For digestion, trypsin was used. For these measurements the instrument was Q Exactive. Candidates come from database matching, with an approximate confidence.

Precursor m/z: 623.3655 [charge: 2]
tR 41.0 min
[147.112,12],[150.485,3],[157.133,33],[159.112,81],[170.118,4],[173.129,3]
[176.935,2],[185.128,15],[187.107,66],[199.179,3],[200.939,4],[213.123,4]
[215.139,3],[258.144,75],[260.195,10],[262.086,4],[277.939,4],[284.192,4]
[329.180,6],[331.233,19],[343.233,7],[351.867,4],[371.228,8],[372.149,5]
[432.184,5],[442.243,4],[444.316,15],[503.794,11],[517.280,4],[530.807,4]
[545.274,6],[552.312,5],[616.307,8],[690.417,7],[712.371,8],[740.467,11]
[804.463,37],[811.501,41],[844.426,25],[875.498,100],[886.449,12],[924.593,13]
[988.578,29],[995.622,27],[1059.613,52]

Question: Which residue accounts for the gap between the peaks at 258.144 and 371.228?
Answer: The spacing comes out at 113.084. That corresponds to leucine or isoleucine (L/I), residue mass 113.084.

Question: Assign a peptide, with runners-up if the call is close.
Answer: SVAIANM[+15.9949]VLALK, probability 0.99

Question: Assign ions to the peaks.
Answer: [(147.112, "y1"), (157.133, "AI-CO internal"), (159.112, "a2"), (185.128, "AI internal"), (187.107, "b2"), (258.144, "b3"), (260.195, "y2"), (262.086, "NM[+15.9949] internal"), (331.233, "y3"), (343.233, "a4"), (371.228, "b4"), (444.316, "y4"), (690.417, "y6"), (740.467, "y7-CH4SO"), (804.463, "y7"), (811.501, "y8-CH4SO"), (875.498, "y8"), (988.578, "y9"), (995.622, "y10-CH4SO"), (1059.613, "y10")]

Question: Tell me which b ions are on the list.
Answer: b2, b3 and b4.